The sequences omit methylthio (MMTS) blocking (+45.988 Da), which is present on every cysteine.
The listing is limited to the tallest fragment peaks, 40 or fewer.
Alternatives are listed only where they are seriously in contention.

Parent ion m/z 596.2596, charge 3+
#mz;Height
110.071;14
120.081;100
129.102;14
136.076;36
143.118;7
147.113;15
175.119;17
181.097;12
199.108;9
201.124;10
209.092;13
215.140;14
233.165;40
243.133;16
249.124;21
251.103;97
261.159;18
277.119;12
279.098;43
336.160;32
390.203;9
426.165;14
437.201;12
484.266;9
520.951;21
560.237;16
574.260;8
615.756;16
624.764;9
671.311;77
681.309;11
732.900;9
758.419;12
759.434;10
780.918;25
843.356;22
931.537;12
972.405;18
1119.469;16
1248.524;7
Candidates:
1. DYFLEFEGDPHCLR (prob. 0.99)
Theoretical neutral mass: 1785.7491 Da
Error: +4.4 ppm
From protein: Guanine nucleotide-binding protein subunit alpha-13 (Gna13, Q6Q7Y5)
Location: 307-320
Measured neutral mass: 1785.757 Da
Fragment annotation:
175.119: y1 +R
437.201: y3 +CL
574.260: y4 +H
671.311: y5 +P
336.160: y5++
843.356: y7 +GD
972.405: y8 +E
1119.469: y9 +F
560.237: y9++
1248.524: y10 +E
624.764: y10++
681.309: y11++ +L
279.098: b2 +DY
426.165: b3 +F
615.756: y10-H2O++
251.103: a2
215.140: int. LE-CO
233.165: int. FL-CO
243.133: int. LE
249.124: int. EF-CO
261.159: int. FL
277.119: int. EF
390.203: int. FLE
110.071: imm. H
120.081: imm. F
136.076: imm. Y

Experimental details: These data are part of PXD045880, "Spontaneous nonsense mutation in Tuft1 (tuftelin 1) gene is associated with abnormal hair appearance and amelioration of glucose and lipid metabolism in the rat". Derived from Rattus norvegicus. Sample details: strain: BXH6 recombinant inbred; material: liver; genotype: wild type. Proteins were digested with trypsin. Spectra were acquired by HCD fragmentation; the instrument was Orbitrap Exploris 480.